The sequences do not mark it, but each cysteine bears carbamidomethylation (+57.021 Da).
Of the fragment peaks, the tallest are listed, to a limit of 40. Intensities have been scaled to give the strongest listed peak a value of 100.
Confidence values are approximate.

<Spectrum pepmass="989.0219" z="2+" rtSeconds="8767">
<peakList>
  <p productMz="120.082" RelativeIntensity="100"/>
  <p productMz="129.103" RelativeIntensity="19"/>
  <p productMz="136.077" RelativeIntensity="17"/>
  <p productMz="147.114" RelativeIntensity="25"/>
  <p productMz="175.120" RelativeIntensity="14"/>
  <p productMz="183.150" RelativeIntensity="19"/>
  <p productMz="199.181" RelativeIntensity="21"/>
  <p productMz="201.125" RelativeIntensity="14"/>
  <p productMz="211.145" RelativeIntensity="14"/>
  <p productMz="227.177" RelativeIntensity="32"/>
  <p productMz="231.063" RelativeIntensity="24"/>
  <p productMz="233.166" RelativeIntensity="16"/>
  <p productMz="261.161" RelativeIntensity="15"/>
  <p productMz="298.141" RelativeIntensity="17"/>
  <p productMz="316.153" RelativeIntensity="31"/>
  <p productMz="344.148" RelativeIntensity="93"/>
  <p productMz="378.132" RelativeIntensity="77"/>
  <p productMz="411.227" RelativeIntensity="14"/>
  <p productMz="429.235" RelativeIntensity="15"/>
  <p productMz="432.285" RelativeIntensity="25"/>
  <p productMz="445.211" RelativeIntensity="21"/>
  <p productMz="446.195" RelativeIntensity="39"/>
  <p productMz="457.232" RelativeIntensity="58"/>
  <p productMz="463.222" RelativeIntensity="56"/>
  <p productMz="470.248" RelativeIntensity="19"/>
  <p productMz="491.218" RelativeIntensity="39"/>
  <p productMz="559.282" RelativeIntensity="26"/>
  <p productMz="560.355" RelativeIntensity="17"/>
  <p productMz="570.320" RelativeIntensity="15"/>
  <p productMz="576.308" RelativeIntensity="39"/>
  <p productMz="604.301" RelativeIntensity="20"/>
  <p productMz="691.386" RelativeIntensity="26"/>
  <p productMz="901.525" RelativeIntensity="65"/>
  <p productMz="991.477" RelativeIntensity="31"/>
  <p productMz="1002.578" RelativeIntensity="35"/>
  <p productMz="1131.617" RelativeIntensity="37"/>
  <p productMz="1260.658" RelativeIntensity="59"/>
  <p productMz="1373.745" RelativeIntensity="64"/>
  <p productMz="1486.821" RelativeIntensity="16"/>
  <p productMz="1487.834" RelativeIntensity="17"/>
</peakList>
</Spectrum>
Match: FN(+0.98)DLLLEETPIMQTAIK (confidence 98%)
Modifications: deamidation on N2
Elemental formula: C89H145N19O29S
Calculated mass: 1976.0176 Da
Precursor error: +5.9 ppm
Matched intensity: 77%
Backbone bonds with an ion: 10 of 16
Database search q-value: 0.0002
Protein match: Cytochrome b-c1 complex subunit 7, mitochondrial (QCR7, Q5ABS1)
Residues: 45-61
Protein's organism: Candida albicans
Observed mass: 1976.029 Da
Marked peaks:
120.08 immonium F
129.10 y(1)-H2O
147.11 y(1)
183.15 internal PI-CO
199.18 internal LL-CO
211.15 internal PI
227.18 internal LL
231.06 internal N(+0.98)D
344.15 internal N(+0.98)DL
378.13 b(3)
432.29 y(4)
457.23 internal N(+0.98)DLL
463.22 a(4)
470.25 internal PIMQ
491.22 b(4)
576.31 a(5)
604.30 b(5)
691.39 y(6)
901.53 y(8)
1002.58 y(9)
1131.62 y(10)
1260.66 y(11)
1373.75 y(12)
1486.82 y(13)
1487.83 y(13) isotope

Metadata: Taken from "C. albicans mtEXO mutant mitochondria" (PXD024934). The biological material was derived from Candida albicans. Sample details: material: isolated mitochondria; extract: FASP trypsin digest. Proteolytic enzyme: trypsin. The fragmentation method was HCD, and the measurements were made on LTQ Orbitrap Elite.